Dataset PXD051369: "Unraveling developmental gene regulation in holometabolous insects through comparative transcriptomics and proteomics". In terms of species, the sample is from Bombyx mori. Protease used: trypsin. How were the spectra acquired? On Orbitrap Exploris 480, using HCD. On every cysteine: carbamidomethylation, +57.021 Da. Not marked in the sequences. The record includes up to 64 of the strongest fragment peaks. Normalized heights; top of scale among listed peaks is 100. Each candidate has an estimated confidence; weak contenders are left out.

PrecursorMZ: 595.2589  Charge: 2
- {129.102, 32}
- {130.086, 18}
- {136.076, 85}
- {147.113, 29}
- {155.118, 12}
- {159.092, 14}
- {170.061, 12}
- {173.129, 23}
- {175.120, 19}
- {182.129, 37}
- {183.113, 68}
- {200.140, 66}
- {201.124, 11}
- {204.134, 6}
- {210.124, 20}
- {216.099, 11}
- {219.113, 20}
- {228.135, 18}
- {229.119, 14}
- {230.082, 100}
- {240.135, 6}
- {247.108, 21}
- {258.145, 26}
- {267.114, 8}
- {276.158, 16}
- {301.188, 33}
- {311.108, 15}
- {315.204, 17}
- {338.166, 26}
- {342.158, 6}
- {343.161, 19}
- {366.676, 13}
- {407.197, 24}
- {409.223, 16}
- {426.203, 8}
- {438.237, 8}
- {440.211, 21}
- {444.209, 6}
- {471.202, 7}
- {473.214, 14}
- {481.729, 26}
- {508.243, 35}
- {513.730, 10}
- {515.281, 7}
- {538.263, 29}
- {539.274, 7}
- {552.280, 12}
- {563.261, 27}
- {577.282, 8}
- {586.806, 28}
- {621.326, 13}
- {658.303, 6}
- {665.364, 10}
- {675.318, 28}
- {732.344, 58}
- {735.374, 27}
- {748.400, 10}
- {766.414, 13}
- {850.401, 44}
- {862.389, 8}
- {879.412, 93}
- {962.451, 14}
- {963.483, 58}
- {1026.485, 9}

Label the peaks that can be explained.
175.120 → y1 +R
409.223 → y3 +FS
538.263 → y4 +E
675.318 → y5 +H
338.166 → y5^2
732.344 → y6 +G
366.676 → y6^2
879.412 → y7 +F
440.211 → y7^2
513.730 → y8^2 +M(ox)
311.108 → b2 +YM(ox)
658.303 → y5-17
862.389 → y7-17
962.451 → y8-64
481.729 → y8-64^2
247.108 → b2-64
563.261 → precursor-64^2
342.158 → internal-FGH
471.202 → internal-FGHE
136.076 → Imm-Y

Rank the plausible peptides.
YM(ox)FGHEFSR (0.99)